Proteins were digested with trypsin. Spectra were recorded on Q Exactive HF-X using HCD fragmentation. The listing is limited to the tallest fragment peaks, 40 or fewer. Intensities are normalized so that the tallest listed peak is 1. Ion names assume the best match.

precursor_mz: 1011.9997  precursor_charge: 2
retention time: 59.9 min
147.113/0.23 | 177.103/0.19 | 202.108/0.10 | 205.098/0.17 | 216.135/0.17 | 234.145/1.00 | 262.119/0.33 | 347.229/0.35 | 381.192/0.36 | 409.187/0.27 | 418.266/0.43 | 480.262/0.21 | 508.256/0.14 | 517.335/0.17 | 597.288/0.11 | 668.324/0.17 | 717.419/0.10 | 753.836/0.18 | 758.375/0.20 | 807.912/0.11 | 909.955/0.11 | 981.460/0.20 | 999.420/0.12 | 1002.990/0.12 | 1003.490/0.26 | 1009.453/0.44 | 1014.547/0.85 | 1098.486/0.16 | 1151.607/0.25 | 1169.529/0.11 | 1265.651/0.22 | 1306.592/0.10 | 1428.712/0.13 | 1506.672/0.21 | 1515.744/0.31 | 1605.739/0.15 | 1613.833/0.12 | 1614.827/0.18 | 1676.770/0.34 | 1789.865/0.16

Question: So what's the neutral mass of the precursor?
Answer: 2021.985 Da, i.e. (m/z − 1.00728) × 2.

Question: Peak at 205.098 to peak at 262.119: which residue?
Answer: Gap: 57.021 | Match: glycine (G) | Residue mass: 57.021

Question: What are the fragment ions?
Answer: 147.113 -> y1+ | 234.145 -> y2+ | 347.229 -> y3+ | 418.266 -> y4+ | 517.335 -> y5+ | 717.419 -> y7+ | 1014.547 -> y10+ | 1151.607 -> y11+ | 1265.651 -> y12+ | 1428.712 -> y13+ | 1515.744 -> y14+ | 758.375 -> y14++ | 1614.827 -> y15+ | 807.912 -> y15++ | 909.955 -> y17++ | 205.098 -> b2+ | 262.119 -> b3+ | 409.187 -> b4+ | 508.256 -> b5+ | 1009.453 -> b9+ | 1306.592 -> b12+ | 1506.672 -> b14+ | 753.836 -> b14++ | 1605.739 -> b15+ | 1676.770 -> b16+ | 1789.865 -> b17+ | 216.135 -> y2-H2O+ | 177.103 -> a2+ | 381.192 -> a4+ | 480.262 -> a5+ | 981.460 -> a9+ | 1002.990 -> parent-H2O++ | 1003.490 -> parent-NH3++ | 597.288 -> internal PAEAEV

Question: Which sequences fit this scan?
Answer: {"GFGFVSYNHPAEAEVAISK": "99%"}

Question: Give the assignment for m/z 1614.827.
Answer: The ion y15+ gives the peak at m/z 1614.827; it corresponds to the last 15 residues (VSYNHPAEAEVAISK), charge 1+.

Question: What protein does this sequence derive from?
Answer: RRM domain-containing protein (Esi_0005_0014, D8LNL8), residues 367 to 385.